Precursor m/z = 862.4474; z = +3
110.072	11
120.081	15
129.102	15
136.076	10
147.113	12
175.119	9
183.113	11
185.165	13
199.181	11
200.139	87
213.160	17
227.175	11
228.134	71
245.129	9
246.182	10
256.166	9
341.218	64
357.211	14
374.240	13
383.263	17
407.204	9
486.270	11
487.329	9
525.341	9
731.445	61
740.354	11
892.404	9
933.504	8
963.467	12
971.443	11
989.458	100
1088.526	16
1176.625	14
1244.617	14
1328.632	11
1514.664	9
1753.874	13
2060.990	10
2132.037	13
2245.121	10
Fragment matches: 147.11: y1 +K, 246.18: y2 +V, 374.24: y3 +Q, 487.33: y4 +L, 731.45: y6 +PF, 933.50: y8 +SD, 1176.63: y11 +SGV, 1753.87: y16, 2060.99: y19 +GYS, 2132.04: y20 +A, 2245.12: y21 +L, 228.13: b2 +NL, 341.22: b3 +I, 525.34: b5 +LA, 129.10: y1-H2O, 357.21: y3-NH3, 740.35: b14-NH3++, 200.14: a2, 199.18: int LI-CO, 227.18: int LI, 245.13: int PF, 486.27: int PFLQ, 110.07: immonium H, 120.08: immonium F, 136.08: immonium Y
Ranking:
  NLILAGYSPEHDVSGVSDPFLQVK (0.99)
Mass error: +1.2 ppm
Matched intensity: 66%
Backbone bonds with an ion: 12 of 23
Observed mass: 2584.320 Da

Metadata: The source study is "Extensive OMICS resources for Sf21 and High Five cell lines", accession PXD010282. Organisms in this study: Spodoptera frugiperda and Trichoplusia ni. Sample conditions: strain: Sf21; material: cells; extract: tryptic peptides, high pH reversed-phase prefractionated; method: MaxQuant Andromeda peak list, HCD FTMS. Proteolysis was carried out with trypsin. Fragment m/z values are singly charged equivalents where a charge could be assigned, and as recorded otherwise.